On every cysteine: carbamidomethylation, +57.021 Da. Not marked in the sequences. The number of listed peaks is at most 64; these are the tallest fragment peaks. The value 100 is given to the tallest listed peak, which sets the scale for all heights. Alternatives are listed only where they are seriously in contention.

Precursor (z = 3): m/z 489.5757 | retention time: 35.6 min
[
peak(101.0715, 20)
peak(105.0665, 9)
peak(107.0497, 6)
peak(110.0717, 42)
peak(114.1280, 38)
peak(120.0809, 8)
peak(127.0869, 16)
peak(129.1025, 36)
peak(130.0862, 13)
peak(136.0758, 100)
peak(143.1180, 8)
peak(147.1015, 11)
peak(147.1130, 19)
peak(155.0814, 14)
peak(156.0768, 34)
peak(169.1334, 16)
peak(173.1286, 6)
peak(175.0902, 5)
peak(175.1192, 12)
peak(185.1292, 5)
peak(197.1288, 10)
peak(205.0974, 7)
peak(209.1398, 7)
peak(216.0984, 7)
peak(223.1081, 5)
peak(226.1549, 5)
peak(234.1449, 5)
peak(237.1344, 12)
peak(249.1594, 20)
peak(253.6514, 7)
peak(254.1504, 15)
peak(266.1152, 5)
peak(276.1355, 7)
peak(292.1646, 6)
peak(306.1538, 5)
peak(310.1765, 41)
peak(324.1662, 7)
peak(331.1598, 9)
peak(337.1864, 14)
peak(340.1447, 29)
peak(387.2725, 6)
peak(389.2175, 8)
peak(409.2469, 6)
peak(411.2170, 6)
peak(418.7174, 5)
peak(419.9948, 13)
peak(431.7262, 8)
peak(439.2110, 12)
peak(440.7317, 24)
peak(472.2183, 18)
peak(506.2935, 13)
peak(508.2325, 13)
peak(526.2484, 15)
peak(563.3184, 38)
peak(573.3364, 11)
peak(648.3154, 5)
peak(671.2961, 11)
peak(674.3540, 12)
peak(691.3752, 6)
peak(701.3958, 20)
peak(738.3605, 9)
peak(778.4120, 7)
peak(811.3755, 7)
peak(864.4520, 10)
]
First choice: AMHVSYSQGPVYK
Confidence: 0.99
Formula: C66H99N17O19S; Precursor error: +2.0 ppm; Share of listed intensity explained: 61%; Bond coverage: 10 of 12; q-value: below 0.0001; Protein match: Uncharacterized protein (CHLRE_06g261900v5, A8HXB8); Residues: 51-63; Taxon: Chlamydomonas reinhardtii; Residues whose order the peaks leave open: A1-H3
What each peak is: imm. Q (101.0715); imm. H (110.0717); internal GP-CO (127.0869); y1-H2O (129.1025); y1-NH3 (130.0862); imm. Y (136.0758); y1 (147.1130); internal GP (155.0814); internal PV-CO (169.1334); a2 (175.0902); internal PV (197.1288); internal HV-CO (209.1398); internal SQ (216.0984); internal HV (237.1344); y4++ (253.6514); internal GPV (254.1504); y2-H2O (292.1646); internal HVS-H2O (306.1538); y2 (310.1765); internal HVS (324.1662); b3 (340.1447); y3 (409.2469); a4 (411.2170); b4 (439.2110); y4 (506.2935); b5-H2O (508.2325); b5 (526.2484); y5 (563.3184); b6-H2O (671.2961); y6-NH3 (674.3540); y6 (691.3752); y7 (778.4120)

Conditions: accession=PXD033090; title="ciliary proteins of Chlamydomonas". Derived from Chlamydomonas reinhardtii. Recorded for this sample: strain: 21gr (CC-1690, mt+); genotype: wild type; material: cilia. Protease for the digest: trypsin. The spectra come from Q Exactive HF, and fragmentation was by HCD.